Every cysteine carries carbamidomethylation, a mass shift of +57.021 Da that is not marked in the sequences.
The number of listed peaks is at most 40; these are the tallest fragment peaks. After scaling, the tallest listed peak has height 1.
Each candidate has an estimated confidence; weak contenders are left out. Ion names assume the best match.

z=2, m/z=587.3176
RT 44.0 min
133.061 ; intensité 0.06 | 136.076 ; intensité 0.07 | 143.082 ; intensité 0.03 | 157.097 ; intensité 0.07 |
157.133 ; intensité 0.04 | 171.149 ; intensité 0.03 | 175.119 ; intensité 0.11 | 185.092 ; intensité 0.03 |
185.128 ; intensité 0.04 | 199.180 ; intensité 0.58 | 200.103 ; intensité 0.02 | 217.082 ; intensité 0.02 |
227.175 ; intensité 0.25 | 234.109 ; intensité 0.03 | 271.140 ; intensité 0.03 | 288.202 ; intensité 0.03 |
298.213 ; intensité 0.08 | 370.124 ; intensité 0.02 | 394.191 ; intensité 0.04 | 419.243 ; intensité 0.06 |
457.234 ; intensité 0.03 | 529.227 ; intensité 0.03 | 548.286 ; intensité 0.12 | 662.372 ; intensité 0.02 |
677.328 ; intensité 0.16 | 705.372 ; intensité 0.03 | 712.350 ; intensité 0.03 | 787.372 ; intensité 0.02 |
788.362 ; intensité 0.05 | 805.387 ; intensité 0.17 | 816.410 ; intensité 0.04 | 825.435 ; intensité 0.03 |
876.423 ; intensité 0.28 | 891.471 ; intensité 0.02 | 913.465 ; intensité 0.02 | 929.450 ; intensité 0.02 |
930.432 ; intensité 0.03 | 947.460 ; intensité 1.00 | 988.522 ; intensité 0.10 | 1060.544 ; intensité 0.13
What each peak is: 175.12 (y1 +R) | 288.20 (y2 +L) | 419.24 (y3 +M) | 548.29 (y4 +E) | 677.33 (y5 +E) | 805.39 (y6 +Q) | 876.42 (y7 +A) | 947.46 (y8 +A) | 1060.54 (y9 +I) | 227.18 (b2 +II) | 298.21 (b3 +A) | 787.37 (y6-H2O) | 788.36 (y6-NH3) | 394.19 (y6-H2O 2+) | 929.45 (y8-H2O) | 930.43 (y8-NH3) | 199.18 (a2) | 143.08 (AA internal) | 157.13 (IA-CO internal) | 185.13 (IA internal) | 200.10 (AQ internal) | 271.14 (AAQ internal)
Sequence: IIAAQEEMLR (99%)
Monoisotopic mass: 1172.6223 Da | Bond coverage: 9 of 9 | From protein: Talin-1 (TLN1, Q9Y490) | Taxon: Homo sapiens | Order not shown by the fragments: none

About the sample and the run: The sample was sourced from Homo sapiens. Experimental condition: clinical group: histologically normal; time: adult; material: urinary bladder; extract: basic reversed-phase peptide fractionation; method: basic reversed-phase fractionation, LTQ Orbitrap Elite; fraction: 09. Peptides were fragmented with HCD.